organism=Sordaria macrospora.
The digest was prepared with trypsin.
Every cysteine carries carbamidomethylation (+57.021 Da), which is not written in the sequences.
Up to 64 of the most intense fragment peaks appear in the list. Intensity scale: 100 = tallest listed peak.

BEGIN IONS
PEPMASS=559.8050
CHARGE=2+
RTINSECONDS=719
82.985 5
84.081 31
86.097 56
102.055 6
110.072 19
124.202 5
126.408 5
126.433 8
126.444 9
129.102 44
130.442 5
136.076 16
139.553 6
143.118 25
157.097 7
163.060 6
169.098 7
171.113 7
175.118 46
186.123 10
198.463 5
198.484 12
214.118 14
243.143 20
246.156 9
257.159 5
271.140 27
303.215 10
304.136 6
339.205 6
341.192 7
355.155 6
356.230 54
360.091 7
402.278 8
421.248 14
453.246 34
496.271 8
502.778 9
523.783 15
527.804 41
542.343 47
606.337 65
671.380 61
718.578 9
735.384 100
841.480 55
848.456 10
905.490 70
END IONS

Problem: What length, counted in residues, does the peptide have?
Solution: Its length is 11 residues.

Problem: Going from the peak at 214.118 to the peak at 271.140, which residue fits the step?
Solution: gap=57.022; residue=glycine (G); residue mass=57.021

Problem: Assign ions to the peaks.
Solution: 175.118 y1 | 303.215 y2 | 402.278 y3 | 606.337 y5 | 735.384 y6 | 848.456 y7 | 905.490 y8 | 453.246 y8++ | 502.778 y9++ | 214.118 b3 | 271.140 b4 | 542.343 y5-CH4SO | 671.380 y6-CH4SO | 421.248 y8-CH4SO++ | 186.123 a3 | 243.143 a4 | 527.804 parent-CH4SO++ | 129.102 int GV-CO | 143.118 int GL-CO | 157.097 int GV | 171.113 int GL | 84.081 immonium K-NH3 | 86.097 immonium L/I | 102.055 immonium E

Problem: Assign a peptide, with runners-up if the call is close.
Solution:
#1 GGVGLEGM(ox)VKR (prob. 0.99)

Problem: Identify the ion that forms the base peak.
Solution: The ion observed at m/z 735.384 is y6. It represents the last 6 residues (EGMVKR), charge 1+.

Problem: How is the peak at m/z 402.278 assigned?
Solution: The peak at m/z 402.278 belongs to y3, i.e. the last 3 residues (VKR), charge 1+.